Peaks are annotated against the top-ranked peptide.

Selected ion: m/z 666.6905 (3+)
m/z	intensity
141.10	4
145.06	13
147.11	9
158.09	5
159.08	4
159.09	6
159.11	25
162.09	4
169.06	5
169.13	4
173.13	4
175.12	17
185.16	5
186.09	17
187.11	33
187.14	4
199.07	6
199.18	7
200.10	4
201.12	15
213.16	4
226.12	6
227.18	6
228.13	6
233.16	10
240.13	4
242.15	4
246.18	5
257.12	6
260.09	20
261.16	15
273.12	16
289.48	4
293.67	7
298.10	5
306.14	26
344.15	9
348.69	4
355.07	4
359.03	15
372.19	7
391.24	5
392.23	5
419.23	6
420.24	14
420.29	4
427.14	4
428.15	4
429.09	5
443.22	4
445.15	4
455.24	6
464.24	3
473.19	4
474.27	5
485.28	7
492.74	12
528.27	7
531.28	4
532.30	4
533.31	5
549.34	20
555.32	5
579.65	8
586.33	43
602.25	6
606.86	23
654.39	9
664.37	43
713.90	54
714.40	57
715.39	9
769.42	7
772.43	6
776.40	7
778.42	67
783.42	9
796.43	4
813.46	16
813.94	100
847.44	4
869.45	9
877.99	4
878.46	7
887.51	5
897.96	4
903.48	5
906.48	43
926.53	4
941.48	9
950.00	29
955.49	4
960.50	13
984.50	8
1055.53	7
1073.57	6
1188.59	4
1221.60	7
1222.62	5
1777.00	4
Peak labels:
m/z 145.06: int(SG)
m/z 158.09: y1-NH3
m/z 159.11: a2
m/z 175.12: y1
m/z 186.09: int(GQ)
m/z 187.11: b2
m/z 199.18: int(IL-CO)
m/z 200.10: int(QA)
m/z 226.12: b3-H2O
m/z 227.18: int(IL)
m/z 242.15: int(AAV)
m/z 257.12: int(GQA)
m/z 273.12: int(SGQ)
m/z 344.15: int(SGQA)
m/z 372.19: b4
m/z 443.22: b5
m/z 474.27: y4
m/z 549.34: y10++
m/z 606.86: y11++
m/z 664.37: y12++
m/z 713.90: y13++
m/z 769.42: y14-H2O++
m/z 778.42: y14++
m/z 813.94: y15++
m/z 869.45: y16-NH3++
m/z 903.48: b18-H2O++
m/z 906.48: y17++
m/z 941.48: y18-NH3++
m/z 950.00: y18++
ID: VSGQAEVDDILAAVRPTTR
P(correct): 99%
Competing matches: -
Modifications: none
Molecular formula: C84H144N26O30
Monoisotopic mass: 1997.0542 Da
Mass error: -2.2 ppm
Share of listed intensity explained: 51%
From protein: Selenocysteine lyase (SCLY, Q96I15)
Residues: 171-189
Protein's organism: Homo sapiens
Order not fixed by the main ion series: G3-Q4, I10-R15, P16-T18

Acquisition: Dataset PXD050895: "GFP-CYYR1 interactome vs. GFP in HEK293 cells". The analysed material came from Homo sapiens. Conditions of this sample: strain: HEK293; material: cell lysate; extract: GFP-Trap affinity pull-down. The proteins were cleaved with trypsin. How were the spectra acquired? On Q Exactive HF-X, using HCD.